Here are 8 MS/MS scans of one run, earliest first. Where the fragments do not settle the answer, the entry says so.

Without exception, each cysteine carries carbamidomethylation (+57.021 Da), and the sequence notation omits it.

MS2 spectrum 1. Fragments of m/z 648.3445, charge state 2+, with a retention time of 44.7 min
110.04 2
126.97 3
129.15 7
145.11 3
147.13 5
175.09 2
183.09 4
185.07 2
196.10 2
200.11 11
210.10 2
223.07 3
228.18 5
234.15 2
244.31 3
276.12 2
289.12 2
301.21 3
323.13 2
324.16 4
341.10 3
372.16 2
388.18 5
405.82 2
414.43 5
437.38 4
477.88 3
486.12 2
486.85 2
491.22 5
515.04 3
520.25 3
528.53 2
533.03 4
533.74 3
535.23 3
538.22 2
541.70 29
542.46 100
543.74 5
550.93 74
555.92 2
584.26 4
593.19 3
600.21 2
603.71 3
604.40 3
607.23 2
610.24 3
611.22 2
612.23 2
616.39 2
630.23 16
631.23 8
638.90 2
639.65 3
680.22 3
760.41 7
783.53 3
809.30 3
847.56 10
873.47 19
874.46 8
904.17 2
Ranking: unknown

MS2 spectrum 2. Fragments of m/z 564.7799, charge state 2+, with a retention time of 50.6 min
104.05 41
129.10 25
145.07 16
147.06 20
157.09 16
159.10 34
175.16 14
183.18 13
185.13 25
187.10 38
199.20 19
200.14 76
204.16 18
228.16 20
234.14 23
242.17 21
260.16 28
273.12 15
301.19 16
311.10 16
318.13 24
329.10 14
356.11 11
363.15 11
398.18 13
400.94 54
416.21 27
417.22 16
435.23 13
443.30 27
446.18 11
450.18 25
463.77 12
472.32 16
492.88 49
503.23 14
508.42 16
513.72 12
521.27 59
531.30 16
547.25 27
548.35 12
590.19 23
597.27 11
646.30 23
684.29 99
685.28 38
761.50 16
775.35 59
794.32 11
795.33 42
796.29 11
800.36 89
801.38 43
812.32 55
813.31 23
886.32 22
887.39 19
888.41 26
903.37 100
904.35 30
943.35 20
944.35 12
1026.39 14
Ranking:
1. (ac)-GQTSSSTPPPK: 35%
2. EGGGPDGLDALK: 35%
3. anything else: 30%
Another sequence also explains some of the peaks.
Explained peaks, taking the likeliest candidate: y1-H2O 129.10; y1 147.06; a2 200.14; b2 228.16; a3 301.19; b3-H2O 311.10; b3 329.10; b4-H2O 398.18; y8++ 400.94; b4 416.21; b5 503.23; b6 590.19; y8 800.36; y8 isotope 801.38

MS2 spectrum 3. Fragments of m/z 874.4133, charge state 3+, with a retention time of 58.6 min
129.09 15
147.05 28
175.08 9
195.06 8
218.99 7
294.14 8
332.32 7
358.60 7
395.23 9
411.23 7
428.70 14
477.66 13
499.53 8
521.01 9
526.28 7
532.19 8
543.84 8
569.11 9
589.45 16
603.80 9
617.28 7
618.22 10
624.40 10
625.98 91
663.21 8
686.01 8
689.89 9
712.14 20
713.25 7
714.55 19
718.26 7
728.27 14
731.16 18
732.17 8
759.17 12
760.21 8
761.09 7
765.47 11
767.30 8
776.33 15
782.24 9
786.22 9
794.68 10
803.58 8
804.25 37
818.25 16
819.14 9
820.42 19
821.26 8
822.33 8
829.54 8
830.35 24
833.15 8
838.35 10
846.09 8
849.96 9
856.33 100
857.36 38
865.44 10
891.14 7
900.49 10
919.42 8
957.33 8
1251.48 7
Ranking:
1. ERNM(ox)AGEPGAGPSTPPVTPPSQDGQK: 90%
Explained peaks: y1 147.05; y8++ 428.70; b11++ 543.84; b5 618.22; y12++ 625.98; b7-H2O 786.22; b7 804.25; b17++ 833.15; y8-H2O 838.35; y8 856.33; y8 isotope 857.36; y19-H2O++ 900.49; y9 957.33

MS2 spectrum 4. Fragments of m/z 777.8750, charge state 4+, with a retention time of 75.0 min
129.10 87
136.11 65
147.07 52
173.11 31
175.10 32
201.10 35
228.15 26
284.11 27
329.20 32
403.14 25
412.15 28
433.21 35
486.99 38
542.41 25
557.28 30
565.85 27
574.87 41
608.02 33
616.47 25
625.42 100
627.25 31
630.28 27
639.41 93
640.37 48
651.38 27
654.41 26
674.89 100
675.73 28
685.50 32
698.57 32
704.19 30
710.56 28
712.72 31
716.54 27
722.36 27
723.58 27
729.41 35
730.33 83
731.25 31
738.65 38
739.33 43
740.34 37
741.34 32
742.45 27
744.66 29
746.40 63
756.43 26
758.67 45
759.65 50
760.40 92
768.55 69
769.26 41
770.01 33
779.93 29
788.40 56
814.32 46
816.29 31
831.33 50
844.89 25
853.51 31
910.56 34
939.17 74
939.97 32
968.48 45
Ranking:
1. LKSPVQSIDYTGDEVQVTTTDGM(ox)GHSAQK: 99%
Explained peaks: y1-H2O 129.10; imm(Y) 136.11; y1 147.07; b3 329.20; y4 433.21; y6 627.25; b7-H2O 722.36; y14++ 739.33; y7-H2O 756.43; y15++ 788.40; y8 831.33; b8 853.51; y17++ 910.56; y18++ 939.17; b9 968.48

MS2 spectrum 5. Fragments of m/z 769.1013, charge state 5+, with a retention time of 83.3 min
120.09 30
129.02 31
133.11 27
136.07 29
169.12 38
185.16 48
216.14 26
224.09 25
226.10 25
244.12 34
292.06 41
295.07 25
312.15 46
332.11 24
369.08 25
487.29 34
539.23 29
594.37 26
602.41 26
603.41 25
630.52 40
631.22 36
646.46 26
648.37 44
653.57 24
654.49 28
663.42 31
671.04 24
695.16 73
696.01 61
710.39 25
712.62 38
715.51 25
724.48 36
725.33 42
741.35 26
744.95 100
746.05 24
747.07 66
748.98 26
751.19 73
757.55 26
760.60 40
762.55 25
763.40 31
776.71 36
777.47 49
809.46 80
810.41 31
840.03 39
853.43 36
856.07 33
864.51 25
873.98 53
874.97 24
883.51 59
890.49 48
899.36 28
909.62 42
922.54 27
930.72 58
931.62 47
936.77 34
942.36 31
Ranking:
1. GNCFCYGHASECAPVDGVNEEVEGMVHGHCM(ox)CR: 65%
2. GNCFCYGHASECAPVDGVNEEVEGM(ox)VHGHCMCR: 25%
Same sequence; the site is what is uncertain.
Explained peaks, taking the likeliest candidate: imm(F) 120.09; imm(Y) 136.07; b3 332.11; y9++ 602.41; b15++ 856.07

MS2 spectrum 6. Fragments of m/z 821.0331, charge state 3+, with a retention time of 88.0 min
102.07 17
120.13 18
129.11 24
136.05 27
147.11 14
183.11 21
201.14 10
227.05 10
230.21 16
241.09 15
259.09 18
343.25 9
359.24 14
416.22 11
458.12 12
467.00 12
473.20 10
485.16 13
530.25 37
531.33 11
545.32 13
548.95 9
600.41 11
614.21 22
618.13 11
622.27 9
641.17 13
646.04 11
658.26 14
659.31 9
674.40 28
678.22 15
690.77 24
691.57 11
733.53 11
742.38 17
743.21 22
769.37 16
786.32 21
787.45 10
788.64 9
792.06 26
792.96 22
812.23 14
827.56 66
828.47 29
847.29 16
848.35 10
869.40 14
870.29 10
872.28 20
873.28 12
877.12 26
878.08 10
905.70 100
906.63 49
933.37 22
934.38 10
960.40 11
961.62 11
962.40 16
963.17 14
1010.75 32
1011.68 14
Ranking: unassigned

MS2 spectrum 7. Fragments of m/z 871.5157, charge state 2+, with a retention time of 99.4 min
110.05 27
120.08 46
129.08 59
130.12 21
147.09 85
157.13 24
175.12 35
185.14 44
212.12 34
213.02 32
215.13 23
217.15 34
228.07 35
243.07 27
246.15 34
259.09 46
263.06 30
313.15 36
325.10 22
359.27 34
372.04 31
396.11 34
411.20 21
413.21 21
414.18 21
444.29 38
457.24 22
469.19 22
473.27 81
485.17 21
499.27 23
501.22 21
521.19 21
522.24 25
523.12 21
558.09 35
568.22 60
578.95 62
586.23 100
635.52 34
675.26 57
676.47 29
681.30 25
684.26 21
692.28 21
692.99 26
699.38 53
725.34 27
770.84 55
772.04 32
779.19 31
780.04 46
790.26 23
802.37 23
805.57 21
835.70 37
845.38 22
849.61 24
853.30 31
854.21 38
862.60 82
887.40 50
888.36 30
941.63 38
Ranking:
1. ALQTMKQELLINLVK: 99%
Explained peaks: y1-H2O 129.08; y1 147.09; a2 157.13; b2 185.14; y2 246.15; b3 313.15; y3 359.27; b4 414.18; y4 473.27; b9++ 522.24; y5 586.23; y6 699.38; prec-H2O++ 862.60; y8 941.63

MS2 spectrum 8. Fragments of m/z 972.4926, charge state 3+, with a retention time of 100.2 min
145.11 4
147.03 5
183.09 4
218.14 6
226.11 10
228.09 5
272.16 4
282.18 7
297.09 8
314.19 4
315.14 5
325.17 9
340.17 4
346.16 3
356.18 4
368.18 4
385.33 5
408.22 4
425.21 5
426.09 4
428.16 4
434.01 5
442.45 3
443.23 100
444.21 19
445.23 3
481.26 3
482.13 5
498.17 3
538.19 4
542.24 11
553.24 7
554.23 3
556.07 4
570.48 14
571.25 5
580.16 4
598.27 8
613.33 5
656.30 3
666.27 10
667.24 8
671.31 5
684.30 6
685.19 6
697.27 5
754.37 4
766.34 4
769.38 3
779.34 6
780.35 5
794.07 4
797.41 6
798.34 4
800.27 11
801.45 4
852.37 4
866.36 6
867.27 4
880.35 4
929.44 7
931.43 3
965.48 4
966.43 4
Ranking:
1. LSVQGQAISVVGSQSTM(ox)SPLEEEVPQAK: 90%
Explained peaks: y1 147.03; b2-H2O 183.09; y2 218.14; b3-H2O 282.18; y3 346.16; y4-H2O 425.21; b4 428.16; y4 443.23; y4 isotope 444.21; y5 542.24; y10++ or b12++ 570.48; b6 613.33; b7-H2O 666.27; y6 671.31; b7 684.30; b8 797.41; y7 800.27; y7 isotope 801.45; y8 929.44; b10-H2O 965.48

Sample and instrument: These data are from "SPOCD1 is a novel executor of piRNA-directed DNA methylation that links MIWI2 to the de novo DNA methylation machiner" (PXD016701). Organism(s): Mus musculus. The study asks how the piRNA-guided protein MIWI2 directs de novo DNA methylation of young transposable elements in male foetal germ cells. Anti-HA affinity purifications from foetal testes of mice carrying HA-tagged SPOCD1 were compared with the same purification from wild-type testes to find SPOCD1-associated proteins, with lysates treated with benzonase. Proteins were subjected to digestion with trypsin. Instrument used: Orbitrap Fusion Lumos. Fragmentation used: HCD. Fragment tolerance: 0.5 m/z.